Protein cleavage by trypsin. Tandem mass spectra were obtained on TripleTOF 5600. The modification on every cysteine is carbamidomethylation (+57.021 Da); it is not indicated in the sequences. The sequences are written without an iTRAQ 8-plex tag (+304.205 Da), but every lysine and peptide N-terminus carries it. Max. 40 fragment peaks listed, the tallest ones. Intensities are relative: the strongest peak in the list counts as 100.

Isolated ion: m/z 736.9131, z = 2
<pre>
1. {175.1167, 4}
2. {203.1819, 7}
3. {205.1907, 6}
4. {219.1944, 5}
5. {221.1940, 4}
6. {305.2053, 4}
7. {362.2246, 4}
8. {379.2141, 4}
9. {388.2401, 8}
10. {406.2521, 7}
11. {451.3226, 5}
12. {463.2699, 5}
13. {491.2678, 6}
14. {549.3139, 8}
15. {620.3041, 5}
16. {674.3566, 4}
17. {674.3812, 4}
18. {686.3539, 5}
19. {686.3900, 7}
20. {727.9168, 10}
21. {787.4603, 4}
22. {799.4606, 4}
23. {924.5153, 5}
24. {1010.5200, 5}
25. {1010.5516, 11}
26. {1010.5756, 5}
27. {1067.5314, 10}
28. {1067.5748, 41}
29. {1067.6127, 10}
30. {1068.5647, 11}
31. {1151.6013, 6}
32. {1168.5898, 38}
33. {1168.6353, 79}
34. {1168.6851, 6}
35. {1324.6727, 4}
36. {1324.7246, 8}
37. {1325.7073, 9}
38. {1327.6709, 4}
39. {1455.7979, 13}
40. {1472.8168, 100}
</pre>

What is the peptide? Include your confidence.
- TGPNLHGLFGR [99%]

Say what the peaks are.
175.1167 (y1), 379.2141 (y3), 549.3139 (y5), 799.4606 (y7), 1010.5516 (y9), 1067.5748 (y10), 674.3812 (b4), 787.4603 (b5), 924.5153 (b6), 491.2678 (b7^2), 727.9168 (precursor-18^2), 1472.8168 (precursor)

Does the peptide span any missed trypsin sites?
None.

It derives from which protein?
Cytochrome c (CYCS, P62894, Bos taurus), residues 29 to 39 (other genes whose proteins hold it: 2).

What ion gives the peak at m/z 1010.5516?
Peak m/z 1010.5516 -> y9: the last 9 residues (PNLHGLFGR), charge 1+.